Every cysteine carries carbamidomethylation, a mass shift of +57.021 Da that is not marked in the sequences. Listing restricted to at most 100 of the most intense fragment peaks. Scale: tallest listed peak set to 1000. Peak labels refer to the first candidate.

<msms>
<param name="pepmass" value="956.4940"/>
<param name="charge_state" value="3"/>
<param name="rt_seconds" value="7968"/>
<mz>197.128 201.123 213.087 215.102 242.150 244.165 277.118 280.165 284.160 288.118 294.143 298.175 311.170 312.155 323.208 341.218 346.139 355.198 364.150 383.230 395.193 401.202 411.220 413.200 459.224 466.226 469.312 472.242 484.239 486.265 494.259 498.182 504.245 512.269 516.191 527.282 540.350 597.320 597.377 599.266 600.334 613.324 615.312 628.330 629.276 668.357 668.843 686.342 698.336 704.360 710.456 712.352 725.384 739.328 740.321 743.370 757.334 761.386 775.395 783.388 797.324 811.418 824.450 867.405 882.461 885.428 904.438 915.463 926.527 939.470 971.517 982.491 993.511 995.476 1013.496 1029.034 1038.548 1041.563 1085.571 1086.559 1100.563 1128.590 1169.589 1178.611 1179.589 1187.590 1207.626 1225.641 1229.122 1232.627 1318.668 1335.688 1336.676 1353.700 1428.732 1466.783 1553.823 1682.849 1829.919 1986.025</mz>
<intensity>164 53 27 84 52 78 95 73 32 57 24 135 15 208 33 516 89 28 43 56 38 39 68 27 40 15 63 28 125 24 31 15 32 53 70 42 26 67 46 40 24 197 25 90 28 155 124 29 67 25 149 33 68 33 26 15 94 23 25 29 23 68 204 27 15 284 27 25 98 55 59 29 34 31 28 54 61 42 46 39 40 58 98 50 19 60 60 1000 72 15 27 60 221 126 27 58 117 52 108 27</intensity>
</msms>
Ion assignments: y2 at 244.17, y3 at 341.22, y4 at 469.31, y5 at 540.35, y6 at 597.38, y7 at 710.46, y9 at 926.53, y10 at 1041.56, y11 at 1128.59, y12 at 1225.64, y12^2+ at 613.32, y13 at 1353.70, y14 at 1466.78, y15 at 1553.82, y16 at 1682.85, y17 at 1829.92, y17^2+ at 915.46, y19 at 1986.03, y19^2+ at 993.51, y20^2+ at 1029.03, y21^2+ at 1085.57, y23^2+ at 1178.61, y24^2+ at 1229.12, b2 at 215.10, b3 at 312.16, b4 at 411.22, b5 at 512.27, b7 at 698.34, b8 at 811.42, b9 at 882.46, b10 at 939.47, b11 at 1038.55, y3-H2O at 323.21, y12-H2O at 1207.63, y13-H2O at 1335.69, y13-NH3 at 1336.68, y13-H2O^2+ at 668.36, y13-NH3^2+ at 668.84, y14-NH3^2+ at 725.38, y23-H2O^2+ at 1169.59, y26-NH3^2+ at 1318.67, b3-H2O at 294.14, b5-H2O at 494.26, a3 at 284.16, a4 at 383.23, internal PV at 197.13, internal VT at 201.12, internal DP at 213.09, internal IQ at 242.15, internal FE at 277.12, internal PVT-H2O at 280.17, internal TGE at 288.12, internal PVT at 298.18, internal FES-H2O at 346.14, internal PVTG at 355.20, internal FES at 364.15, internal TGEI at 401.20, internal DPVT at 413.20, internal PVTGE at 484.24, internal PSDTD at 516.19, internal PVTGEI at 597.32, internal PSDTDL at 629.28
Best candidate: VDPVTGEIAGVFESIQPSDTDLGAKPPK (confidence 99%)
PTMs: none
Elemental formula: C127H203N31O44
Calculated monoisotopic mass: 2866.4600 Da
Error: +0.1 ppm
Intensity explained: 78%
Bond coverage: 23 of 27
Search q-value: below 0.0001
Measured neutral mass: 2866.460 Da
Order taken from the database: V1-D2, G6-E7, T20-D21, P27-K28

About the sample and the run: Sample: Chlamydomonas reinhardtii. Recorded for this sample: material: soluble secretome of mating gametes; extract: SDS-PAGE gel slice, tryptic digest. The enzyme used for digestion was trypsin. Measurements were performed with Orbitrap Fusion as the instrument.